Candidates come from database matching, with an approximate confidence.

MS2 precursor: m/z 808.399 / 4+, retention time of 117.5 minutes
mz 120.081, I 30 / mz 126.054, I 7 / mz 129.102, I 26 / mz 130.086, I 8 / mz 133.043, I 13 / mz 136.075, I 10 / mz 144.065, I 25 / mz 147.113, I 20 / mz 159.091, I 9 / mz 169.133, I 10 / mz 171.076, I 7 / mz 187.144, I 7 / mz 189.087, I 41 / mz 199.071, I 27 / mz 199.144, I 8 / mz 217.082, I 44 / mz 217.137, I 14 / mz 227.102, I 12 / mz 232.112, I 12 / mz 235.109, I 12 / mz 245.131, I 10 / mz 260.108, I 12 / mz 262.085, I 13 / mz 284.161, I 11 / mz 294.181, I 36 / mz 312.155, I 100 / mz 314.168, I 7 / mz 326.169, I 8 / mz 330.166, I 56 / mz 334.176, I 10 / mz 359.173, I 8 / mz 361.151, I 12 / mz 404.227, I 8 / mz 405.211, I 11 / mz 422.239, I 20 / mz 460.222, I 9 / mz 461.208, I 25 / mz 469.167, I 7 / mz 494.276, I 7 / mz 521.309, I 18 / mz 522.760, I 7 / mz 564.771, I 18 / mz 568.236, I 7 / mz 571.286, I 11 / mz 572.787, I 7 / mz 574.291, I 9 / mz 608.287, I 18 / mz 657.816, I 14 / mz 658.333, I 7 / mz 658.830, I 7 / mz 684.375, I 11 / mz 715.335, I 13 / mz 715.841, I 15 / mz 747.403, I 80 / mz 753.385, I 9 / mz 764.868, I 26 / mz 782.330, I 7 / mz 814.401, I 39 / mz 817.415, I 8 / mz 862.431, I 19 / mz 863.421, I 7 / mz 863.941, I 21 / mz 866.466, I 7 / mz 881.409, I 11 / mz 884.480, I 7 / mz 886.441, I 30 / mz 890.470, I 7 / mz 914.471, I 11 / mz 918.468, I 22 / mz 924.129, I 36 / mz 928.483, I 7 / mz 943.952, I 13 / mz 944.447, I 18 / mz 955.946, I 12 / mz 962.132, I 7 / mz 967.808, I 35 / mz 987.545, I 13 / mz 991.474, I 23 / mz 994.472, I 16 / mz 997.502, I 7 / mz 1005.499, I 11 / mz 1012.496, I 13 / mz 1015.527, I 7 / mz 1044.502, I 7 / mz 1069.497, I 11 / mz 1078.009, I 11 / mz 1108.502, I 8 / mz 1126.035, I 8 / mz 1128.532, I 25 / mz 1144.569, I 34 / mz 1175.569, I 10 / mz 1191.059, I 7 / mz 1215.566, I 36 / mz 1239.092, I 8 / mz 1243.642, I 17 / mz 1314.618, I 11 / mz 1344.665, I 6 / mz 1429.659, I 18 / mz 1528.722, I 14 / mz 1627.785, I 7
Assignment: DTLMISRTPEVTC[+57.0215]VVVDVSHEDPEVQFK (prob. 99%)
Elemental formula: C139H224N36O48S2 | Monoisotopic mass: 3229.5635 Da | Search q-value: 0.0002 | Order not fixed by the main ion series: D1-T2, S6-R7, P23-E24
Assigned peaks: 147.113 y1, 294.181 y2, 422.239 y3, 521.309 y4, 747.403 y6, 862.431 y7, 991.474 y8, 1128.532 y9, 564.771 y9^2, 1215.566 y10, 608.287 y10^2, 1314.618 y11, 657.816 y11^2, 1429.659 y12, 715.335 y12^2, 1528.722 y13, 764.868 y13^2, 1627.785 y14, 814.401 y14^2, 863.941 y15^2, 943.952 y16^2, 994.472 y17^2, 886.441 y23^3, 924.129 y24^3, 967.808 y25^3, 1005.499 y26^3, 217.082 b2, 330.166 b3, 461.208 b4, 574.291 b5, 817.415 b7, 918.468 b8, 1015.527 b9, 1144.569 b10, 572.787 b10^2, 1243.642 b11, 129.102 y1-H2O, 130.086 y1-NH3, 404.227 y3-H2O, 405.211 y3-NH3, 199.071 b2-H2O, 312.155 b3-H2O, 997.502 b9-H2O, 189.087 a2, 199.144 int. VV, 217.137 int. LM-CO, 227.102 int. PE, 232.112 int. C[+57.0215]V-CO, 245.131 int. LM, 260.108 int. C[+57.0215]V, 262.085 int. TC[+57.0215], 326.169 int. PEV, 359.173 int. C[+57.0215]VV, 361.151 int. VTC[+57.0215], 460.222 int. VTC[+57.0215]V, 469.167 int. SHED, 120.081 Imm-F, 133.043 Imm-C(cam), 715.841 y12^2 isotope, 944.447 y16^2 isotope

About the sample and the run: organism=Homo sapiens. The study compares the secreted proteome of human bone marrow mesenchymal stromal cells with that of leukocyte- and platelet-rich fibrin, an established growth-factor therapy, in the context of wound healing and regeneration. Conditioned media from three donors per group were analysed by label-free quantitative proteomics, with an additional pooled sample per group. Sample conditions: material: L-PRF conditioned medium; extract: conditioned medium, 3 kDa ultrafiltration. The sample was digested using trypsin. MS/MS on LTQ Orbitrap Elite, fragmentation by HCD.